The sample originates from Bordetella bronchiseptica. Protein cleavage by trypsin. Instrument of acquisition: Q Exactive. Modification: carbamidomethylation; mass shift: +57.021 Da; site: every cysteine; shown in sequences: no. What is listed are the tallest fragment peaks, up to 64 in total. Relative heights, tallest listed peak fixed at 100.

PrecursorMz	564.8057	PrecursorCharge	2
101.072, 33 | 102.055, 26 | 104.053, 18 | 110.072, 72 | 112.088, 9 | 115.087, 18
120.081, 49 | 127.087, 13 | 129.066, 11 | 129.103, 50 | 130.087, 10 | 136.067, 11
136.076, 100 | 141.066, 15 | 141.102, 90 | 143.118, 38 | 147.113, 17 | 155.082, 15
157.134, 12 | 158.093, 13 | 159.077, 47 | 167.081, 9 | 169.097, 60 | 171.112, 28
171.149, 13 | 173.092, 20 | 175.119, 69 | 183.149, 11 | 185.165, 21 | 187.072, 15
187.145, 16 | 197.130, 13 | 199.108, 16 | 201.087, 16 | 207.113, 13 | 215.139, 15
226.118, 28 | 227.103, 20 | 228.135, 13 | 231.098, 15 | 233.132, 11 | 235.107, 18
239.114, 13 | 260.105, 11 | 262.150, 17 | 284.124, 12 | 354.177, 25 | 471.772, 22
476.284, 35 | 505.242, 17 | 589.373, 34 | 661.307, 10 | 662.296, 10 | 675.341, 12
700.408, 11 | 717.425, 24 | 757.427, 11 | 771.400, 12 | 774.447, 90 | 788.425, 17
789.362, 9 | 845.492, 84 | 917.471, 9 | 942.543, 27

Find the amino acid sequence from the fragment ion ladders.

The precursor, m/z 564.8057 with charge state 2+, has neutral mass 1127.597 Da.

Reading from the C-terminal end, the y series starts at water plus a proton (19.018):
y1 175.119: +156.101 = R
y2 262.150: +87.031 = S
y4 476.284: +214.134 = a gap that could be L/I + T
y5 589.373: +113.089 = L/I
y6 717.425: +128.052 = Q
y7 774.447: +57.022 = G
y8 845.492: +71.045 = A
y9 942.543: +97.051 = P
Delta mass, final y ion to intact peptide (MH+): 186.06 = a gap that could be W, or A + D, or E + G

The b ions, taken from the N-terminus, build up from a proton (1.007):
b 187.072: +186.065 = a gap that could be W, or A + D, or E + G
b 284.124: +97.052 = P

Together the steps give [186.065]PAGQL[214.134]SR, with each open stretch written as its mass. L stands for leucine or isoleucine, which have the same mass.

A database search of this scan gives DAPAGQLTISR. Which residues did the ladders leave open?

Gap 186.065 -> DA (186.064)
Gap 214.134 -> TI (214.132)
Calculated mass 1127.593 Da; observed 1127.597 Da.

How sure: secure, 99%
Interpreted peaks: y7+ at 774.447, y8+ at 845.492, y1+ at 175.119, a2+ at 159.077, y4+ at 476.284, y5+ at 589.373, immonium Q at 101.072, PAG internal at 226.118, y9+ at 942.543, PAGQ internal at 354.177, y6+ at 717.425, y9++ at 471.772, y2+ at 262.150, b2+ at 187.072, y1-NH3+ at 158.093, b3+ at 284.124, y6-NH3+ at 700.408, y7-NH3+ at 757.427, immonium R-NH3 at 112.088